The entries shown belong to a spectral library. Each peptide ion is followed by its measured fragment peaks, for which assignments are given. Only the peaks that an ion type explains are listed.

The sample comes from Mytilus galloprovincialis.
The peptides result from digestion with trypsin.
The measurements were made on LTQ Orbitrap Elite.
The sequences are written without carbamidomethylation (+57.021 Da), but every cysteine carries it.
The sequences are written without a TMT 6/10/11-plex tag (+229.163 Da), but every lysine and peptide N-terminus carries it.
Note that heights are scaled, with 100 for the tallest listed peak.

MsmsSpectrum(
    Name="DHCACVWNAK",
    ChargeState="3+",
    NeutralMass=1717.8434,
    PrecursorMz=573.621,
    ms2=[(110.071, 31, "imm. H"), (133.043, 23, "imm. C(cam)"), (159.092, 27, "imm. W"), (230.170, 100, "intact tag"), (345.198, 9, "b1"), (376.276, 55, "y1"), (447.313, 22, "y2"), (482.256, 29, "b2"), (561.356, 40, "y3"), (713.324, 14, "b4"), (747.436, 24, "y4"), (873.355, 16, "b5")]
)
Reliability: 99%

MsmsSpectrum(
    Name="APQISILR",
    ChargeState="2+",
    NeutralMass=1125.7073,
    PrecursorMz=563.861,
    ms2=[(158.092, 5, "y1-NH3"), (175.119, 48, "y1"), (230.170, 88, "intact tag"), (271.177, 12, "y2-NH3"), (273.212, 33, "a1"), (301.207, 35, "b1"), (339.202, 16, "internal PQI"), (426.234, 7, "internal PQIS"), (526.319, 36, "b3"), (539.320, 7, "internal PQISI"), (639.404, 19, "b4"), (708.421, 17, "b5-H2O"), (726.433, 52, "b5"), (809.487, 8, "y7-NH3"), (811.523, 6, "a6"), (821.503, 5, "b6-H2O"), (826.513, 100, "y7"), (839.516, 9, "b6")]
)
Reliability: 99%

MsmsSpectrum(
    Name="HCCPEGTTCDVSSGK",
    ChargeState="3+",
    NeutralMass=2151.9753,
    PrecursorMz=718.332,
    ms2=[(133.043, 11, "imm. C(cam)"), (227.102, 7, "internal PE"), (230.170, 21, "intact tag"), (276.065, 9, "internal CD"), (284.124, 8, "internal PEG"), (367.229, 16, "b1"), (376.276, 8, "y1"), (433.297, 25, "y2"), (520.329, 33, "y3"), (527.259, 25, "b2"), (607.362, 100, "y4"), (659.297, 19, "a3"), (687.291, 88, "b3"), (706.429, 19, "y5"), (821.456, 25, "y6"), (885.391, 18, "a5"), (913.380, 22, "b5"), (970.406, 21, "b6"), (981.484, 13, "y7")]
)
Reliability: 99%

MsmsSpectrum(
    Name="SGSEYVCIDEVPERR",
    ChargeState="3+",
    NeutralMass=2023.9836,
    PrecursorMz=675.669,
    ms2=[(133.043, 18, "imm. C(cam)"), (136.076, 38, "imm. Y"), (175.119, 45, "y1"), (230.170, 20, "intact tag"), (461.257, 20, "b3"), (540.290, 23, "y4-NH3"), (557.317, 23, "y4"), (562.306, 23, "a4"), (590.300, 100, "b4"), (725.366, 37, "a5"), (753.362, 94, "b5"), (852.434, 39, "b6"), (883.428, 29, "y7-NH3"), (1012.457, 23, "b7"), (1156.542, 24, "y9-NH3")]
)
Reliability: 99%

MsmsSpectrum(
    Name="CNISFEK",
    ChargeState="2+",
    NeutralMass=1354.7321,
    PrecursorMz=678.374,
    ms2=[(230.169, 100, "intact tag"), (362.205, 22, "a1"), (376.274, 29, "y1"), (390.200, 36, "b1"), (476.248, 18, "a2"), (504.243, 61, "b2"), (505.317, 18, "y2"), (589.331, 41, "a3"), (617.326, 32, "b3"), (652.385, 32, "y3"), (704.358, 33, "b4"), (739.417, 54, "y4"), (823.427, 13, "a5"), (833.416, 5, "b5-H2O"), (851.422, 18, "b5"), (852.499, 16, "y5"), (966.540, 14, "y6"), (980.468, 33, "b6")]
)
Reliability: 99%